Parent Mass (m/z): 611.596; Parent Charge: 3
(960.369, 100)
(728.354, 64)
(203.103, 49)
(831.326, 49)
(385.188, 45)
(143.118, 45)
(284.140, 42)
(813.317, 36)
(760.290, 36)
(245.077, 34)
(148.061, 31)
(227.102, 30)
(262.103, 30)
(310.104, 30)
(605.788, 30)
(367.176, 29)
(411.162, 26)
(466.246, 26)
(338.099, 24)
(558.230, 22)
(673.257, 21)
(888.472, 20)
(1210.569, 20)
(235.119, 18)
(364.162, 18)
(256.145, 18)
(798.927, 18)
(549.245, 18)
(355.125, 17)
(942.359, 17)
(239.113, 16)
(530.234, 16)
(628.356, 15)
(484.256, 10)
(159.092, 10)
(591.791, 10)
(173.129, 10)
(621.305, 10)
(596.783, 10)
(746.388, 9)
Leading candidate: GDTHFDSAEPWTVQNE, probability 0.99
Mods: none | Intensity explained: 47% | Cleavages seen: 8 of 15 | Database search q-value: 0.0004 | Protein's organism: Mus musculus | Neutral mass: 1831.766 Da | Order taken from the database: G1-H4, P10-Q14
Matched peaks: 148.061 y1 | 262.103 y2 | 411.162 b4 | 558.230 b5 | 673.257 b6 | 760.290 b7 | 831.326 b8 | 960.369 b9 | 245.077 y2-NH3 | 813.317 b8-H2O | 942.359 b9-H2O | 530.234 a5 | 367.176 int(PWT-H2O) | 385.188 int(PWT) | 484.256 int(PWTV) | 159.092 imm W

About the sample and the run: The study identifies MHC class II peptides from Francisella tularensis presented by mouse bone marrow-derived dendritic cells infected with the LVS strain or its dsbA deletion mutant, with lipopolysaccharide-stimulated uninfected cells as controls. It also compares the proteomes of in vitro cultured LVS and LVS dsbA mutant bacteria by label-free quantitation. Prep note: protease digestion skipped. Spectra were acquired on Q Exactive.